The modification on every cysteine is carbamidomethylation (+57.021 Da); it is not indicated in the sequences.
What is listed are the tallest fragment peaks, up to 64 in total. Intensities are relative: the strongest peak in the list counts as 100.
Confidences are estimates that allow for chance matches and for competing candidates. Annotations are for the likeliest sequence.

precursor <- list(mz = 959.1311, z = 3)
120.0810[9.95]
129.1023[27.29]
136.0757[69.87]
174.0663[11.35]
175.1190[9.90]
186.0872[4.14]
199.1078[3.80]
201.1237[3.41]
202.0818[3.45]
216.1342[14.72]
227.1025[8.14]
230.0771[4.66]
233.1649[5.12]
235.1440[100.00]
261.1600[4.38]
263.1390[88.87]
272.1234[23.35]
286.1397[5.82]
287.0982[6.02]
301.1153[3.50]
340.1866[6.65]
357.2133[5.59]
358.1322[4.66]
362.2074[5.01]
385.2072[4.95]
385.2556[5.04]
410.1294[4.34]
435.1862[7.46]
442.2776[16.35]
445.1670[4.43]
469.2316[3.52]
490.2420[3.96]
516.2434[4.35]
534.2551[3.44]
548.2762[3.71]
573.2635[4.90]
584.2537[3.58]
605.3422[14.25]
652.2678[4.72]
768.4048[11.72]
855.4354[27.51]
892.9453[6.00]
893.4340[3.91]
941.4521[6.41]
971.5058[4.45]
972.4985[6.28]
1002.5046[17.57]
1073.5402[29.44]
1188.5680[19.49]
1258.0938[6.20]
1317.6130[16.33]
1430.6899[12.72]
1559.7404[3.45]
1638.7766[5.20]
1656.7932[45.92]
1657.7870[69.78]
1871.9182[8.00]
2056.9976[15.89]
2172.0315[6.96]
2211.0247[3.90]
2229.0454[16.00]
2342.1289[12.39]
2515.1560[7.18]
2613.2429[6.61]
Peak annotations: y1 +R = 175.1190 | y3 +PL = 385.2556 | y4 +G = 442.2776 | y5 +Y = 605.3422 | y6 +Y = 768.4048 | y7 +S = 855.4354 | y8 +F = 1002.5046 | y9 +A = 1073.5402 | y10 +D = 1188.5680 | y11 +E = 1317.6130 | y12 +L = 1430.6899 | y13 +E = 1559.7404 | y14 +P = 1656.7932 | y15 2+ +K = 892.9453 | y16 +S = 1871.9182 | y18 +NA = 2056.9976 | y19 +N[+0.9840] = 2172.0315 | y20 +G = 2229.0454 | y21 +L = 2342.1289 | y24 +VGD = 2613.2429 | b2 +VY = 263.1390 | b3 +V = 362.2074 | b5 +GD = 534.2551 | y14-H2O = 1638.7766 | y20-H2O = 2211.0247 | b5-H2O = 516.2434 | a2 = 235.1440 | internal NA = 186.0872 | internal PE-CO = 199.1078 | internal N[+0.9840]N-CO = 202.0818 | internal SK = 216.1342 | internal PE = 227.1025 | internal N[+0.9840]N = 230.0771 | internal VGD = 272.1234 | internal GDL = 286.1397 | internal GN[+0.9840]N = 287.0982 | internal N[+0.9840]NA = 301.1153 | internal PEL = 340.1866 | internal VGDL = 385.2072 | internal YVGD = 435.1862 | internal PELE = 469.2316 | internal PELED = 584.2537 | F immonium = 120.0810 | Y immonium = 136.0757 | y14 iso1 = 1657.7870
Potential peptides:
1) VYVGDLGN[+0.9840]NASKPELEDAFSYYGPLR (75%)
2) VYVGDLGNN[+0.9840]ASKPELEDAFSYYGPLR (25%)
These differ only in where the modification sits.
Taxon: Spodoptera frugiperda

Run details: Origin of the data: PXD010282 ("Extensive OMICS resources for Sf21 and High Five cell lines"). Organisms in this study: Spodoptera frugiperda and Trichoplusia ni. Conditions of this sample: strain: Sf21; material: cells; extract: tryptic peptides, high pH reversed-phase prefractionated; method: MaxQuant Andromeda peak list, HCD FTMS. Protein cleavage by trypsin. Where isotope peaks gave a fragment's charge, it was converted to its singly charged m/z.